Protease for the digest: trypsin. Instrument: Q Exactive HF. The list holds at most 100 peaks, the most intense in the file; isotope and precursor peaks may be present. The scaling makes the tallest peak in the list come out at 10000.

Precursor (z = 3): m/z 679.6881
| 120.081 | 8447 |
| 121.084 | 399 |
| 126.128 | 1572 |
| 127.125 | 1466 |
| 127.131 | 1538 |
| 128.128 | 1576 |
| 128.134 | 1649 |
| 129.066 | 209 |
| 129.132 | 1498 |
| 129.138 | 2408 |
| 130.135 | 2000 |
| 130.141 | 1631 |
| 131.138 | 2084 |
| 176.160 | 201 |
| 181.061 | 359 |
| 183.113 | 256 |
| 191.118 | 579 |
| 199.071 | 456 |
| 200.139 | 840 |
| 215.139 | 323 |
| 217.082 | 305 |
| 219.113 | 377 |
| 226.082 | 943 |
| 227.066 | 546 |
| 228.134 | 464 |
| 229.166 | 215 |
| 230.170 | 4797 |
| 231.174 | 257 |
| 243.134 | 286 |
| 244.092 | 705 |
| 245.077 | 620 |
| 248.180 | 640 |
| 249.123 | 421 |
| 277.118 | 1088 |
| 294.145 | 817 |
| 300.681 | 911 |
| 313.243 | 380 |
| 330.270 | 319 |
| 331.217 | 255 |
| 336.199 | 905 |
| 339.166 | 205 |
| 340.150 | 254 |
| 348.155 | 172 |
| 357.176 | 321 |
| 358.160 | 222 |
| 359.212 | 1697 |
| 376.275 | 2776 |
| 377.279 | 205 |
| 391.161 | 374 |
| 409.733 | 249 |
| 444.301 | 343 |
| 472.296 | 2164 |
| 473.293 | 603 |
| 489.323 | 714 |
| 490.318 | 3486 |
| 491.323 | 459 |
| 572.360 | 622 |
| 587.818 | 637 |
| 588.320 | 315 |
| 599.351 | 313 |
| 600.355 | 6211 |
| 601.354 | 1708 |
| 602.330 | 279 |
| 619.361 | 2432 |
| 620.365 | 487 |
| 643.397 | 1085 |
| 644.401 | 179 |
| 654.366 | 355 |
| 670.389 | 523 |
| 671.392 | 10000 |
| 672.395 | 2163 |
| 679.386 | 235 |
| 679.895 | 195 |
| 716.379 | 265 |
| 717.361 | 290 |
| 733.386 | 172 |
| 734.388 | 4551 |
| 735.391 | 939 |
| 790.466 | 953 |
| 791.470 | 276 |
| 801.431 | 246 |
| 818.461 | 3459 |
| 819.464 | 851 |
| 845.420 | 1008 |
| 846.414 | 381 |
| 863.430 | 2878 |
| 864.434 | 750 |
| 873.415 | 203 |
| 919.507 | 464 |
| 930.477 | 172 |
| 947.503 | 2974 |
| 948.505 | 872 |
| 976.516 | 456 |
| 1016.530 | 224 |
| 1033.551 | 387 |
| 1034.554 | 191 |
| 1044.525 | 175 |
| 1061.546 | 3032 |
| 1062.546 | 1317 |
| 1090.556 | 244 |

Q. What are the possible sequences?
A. {"[TMT6plex]-ELQAFENLEDENK[TMT6plex]": 0.99}

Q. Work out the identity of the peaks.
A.
120.081 → Imm-F
121.084 → Imm-F isotope
126.128 → reporter ion
127.125 → reporter ion
127.131 → reporter ion
128.128 → reporter ion
128.134 → reporter ion
129.132 → reporter ion
129.138 → reporter ion
130.135 → reporter ion
130.141 → reporter ion
131.138 → reporter ion
191.118 → int AF-CO
200.139 → int NL-CO
215.139 → int LE-CO
217.082 → int ED-CO
219.113 → int AF
226.082 → int EN-H2O
227.066 → int ED-H2O
228.134 → int NL
230.170 → intact tag
231.174 → intact tag isotope
243.134 → int LE
244.092 → int EN
245.077 → int ED
249.123 → int FE-CO
277.118 → int FE
331.217 → a_1
339.166 → int ENL-H2O
340.150 → int LED-H2O
348.155 → int AFE
357.176 → int ENL
358.160 → int LED
359.212 → b_1
376.275 → y_1
377.279 → y_1 isotope
391.161 → int FEN
444.301 → a_2
472.296 → b_2
473.293 → y_2-NH3
490.318 → y_2
491.323 → y_2 isotope
572.360 → a_3
600.355 → b_3
601.354 → y_3-H2O
602.330 → y_3-NH3
619.361 → y_3
620.365 → y_3 isotope
643.397 → a_4
644.401 → a_4 isotope
654.366 → b_4-NH3
671.392 → b_4
672.395 → b_4 isotope
716.379 → y_4-H2O
717.361 → y_4-NH3
734.388 → y_4
735.391 → y_4 isotope
790.466 → a_5
791.470 → a_5 isotope
801.431 → b_5-NH3
818.461 → b_5
819.464 → b_5 isotope
845.420 → y_5-H2O
863.430 → y_5
864.434 → y_5 isotope
919.507 → a_6
930.477 → b_6-NH3
947.503 → b_6
948.505 → b_6 isotope
976.516 → y_6
1033.551 → a_7
1034.554 → a_7 isotope
1044.525 → b_7-NH3
1061.546 → b_7
1062.546 → b_7 isotope
1090.556 → y_7

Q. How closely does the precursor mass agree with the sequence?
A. Theory gives m/z 679.6895; the error is then -2.1 ppm.

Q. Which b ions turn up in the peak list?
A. b1, b2, b3, b4, b5, b6 and b7.

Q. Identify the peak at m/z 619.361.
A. It is y_3 at m/z 619.361: the last 3 residues (ENK), charge 1+.